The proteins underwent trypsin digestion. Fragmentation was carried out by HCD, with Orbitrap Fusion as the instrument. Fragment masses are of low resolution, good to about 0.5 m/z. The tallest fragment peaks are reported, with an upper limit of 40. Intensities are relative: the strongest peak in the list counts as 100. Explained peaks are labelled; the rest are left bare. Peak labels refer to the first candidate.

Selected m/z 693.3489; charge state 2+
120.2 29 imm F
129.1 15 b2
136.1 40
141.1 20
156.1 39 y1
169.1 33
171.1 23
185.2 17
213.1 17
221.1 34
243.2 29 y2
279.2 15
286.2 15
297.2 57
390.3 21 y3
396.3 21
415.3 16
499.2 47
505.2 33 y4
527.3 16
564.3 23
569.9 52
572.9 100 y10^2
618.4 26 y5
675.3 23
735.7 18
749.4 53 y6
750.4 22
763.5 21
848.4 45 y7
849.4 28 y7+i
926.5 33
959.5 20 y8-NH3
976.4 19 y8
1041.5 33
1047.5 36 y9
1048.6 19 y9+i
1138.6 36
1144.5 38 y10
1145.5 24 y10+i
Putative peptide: AGLPAQVMIDFSH
Est. probability: 0.99
Precursor error: +1.7 ppm